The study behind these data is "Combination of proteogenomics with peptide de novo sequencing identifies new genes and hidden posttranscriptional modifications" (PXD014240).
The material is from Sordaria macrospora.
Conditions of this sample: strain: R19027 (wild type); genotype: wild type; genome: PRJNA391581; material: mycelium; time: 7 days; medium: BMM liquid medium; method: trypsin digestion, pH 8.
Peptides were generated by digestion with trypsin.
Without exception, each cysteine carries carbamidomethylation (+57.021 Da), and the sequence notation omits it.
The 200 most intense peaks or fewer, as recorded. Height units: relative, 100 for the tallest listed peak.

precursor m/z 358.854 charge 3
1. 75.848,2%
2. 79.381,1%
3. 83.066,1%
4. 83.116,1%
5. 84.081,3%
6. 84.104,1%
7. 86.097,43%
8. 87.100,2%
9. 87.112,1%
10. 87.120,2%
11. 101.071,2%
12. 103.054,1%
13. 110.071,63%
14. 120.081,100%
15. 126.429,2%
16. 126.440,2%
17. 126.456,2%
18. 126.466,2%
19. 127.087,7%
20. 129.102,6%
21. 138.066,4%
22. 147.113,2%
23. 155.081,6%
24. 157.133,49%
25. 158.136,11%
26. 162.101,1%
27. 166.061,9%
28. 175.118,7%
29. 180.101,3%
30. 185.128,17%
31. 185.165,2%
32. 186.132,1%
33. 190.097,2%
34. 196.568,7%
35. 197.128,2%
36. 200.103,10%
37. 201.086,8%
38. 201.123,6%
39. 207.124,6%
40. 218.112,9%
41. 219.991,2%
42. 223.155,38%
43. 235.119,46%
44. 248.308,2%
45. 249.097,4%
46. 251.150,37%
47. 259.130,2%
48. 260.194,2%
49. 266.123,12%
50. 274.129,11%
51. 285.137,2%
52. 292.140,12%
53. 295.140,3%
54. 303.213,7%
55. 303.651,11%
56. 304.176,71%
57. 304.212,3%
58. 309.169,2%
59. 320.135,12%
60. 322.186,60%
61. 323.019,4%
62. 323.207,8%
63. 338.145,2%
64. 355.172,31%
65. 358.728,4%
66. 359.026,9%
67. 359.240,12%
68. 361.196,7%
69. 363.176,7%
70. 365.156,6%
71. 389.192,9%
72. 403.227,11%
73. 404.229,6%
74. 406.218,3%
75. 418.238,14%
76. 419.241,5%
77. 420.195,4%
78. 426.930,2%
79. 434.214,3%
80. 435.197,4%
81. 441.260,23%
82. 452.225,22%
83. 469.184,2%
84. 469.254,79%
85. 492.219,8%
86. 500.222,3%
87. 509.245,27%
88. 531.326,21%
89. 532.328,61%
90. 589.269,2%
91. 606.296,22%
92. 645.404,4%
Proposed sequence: HIAFPGPHQA
How sure: 99%
Mods: none
Chemical formula: C50H71N15O12
Theoretical neutral mass: 1073.5407 Da
Bonds covered: 7 of 9
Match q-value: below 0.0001
Organism: Sordaria macrospora
Fragment assignments:
ion	m/z
Imm-L/I	86.097
Imm-L/I+i	87.100
Imm-Q	101.071
Imm-H	110.071
Imm-F	120.081
internal PG-CO	127.087
internal PG	155.081
internal IA-CO	157.133
internal IA-CO+i	158.136
internal IA	185.128
internal IA+i	186.132
y2-H2O	200.103
y2-NH3	201.086
internal PH-CO	207.124
y2	218.112
a2	223.155
internal PH	235.119
b2	251.150
internal HQ	266.123
internal GPH	292.140
y6-NH3^2	295.140
y6^2	303.651
b3-H2O	304.176
b3	322.186
y3-NH3	338.145
y3	355.172
internal PHQ	363.176
internal PGPH	389.192
internal GPHQ	420.195
y4-H2O	434.214
y4-NH3	435.197
a4	441.260
y4	452.225
b4	469.254
y5-NH3	492.219
y5	509.245
y6-NH3	589.269
y6	606.296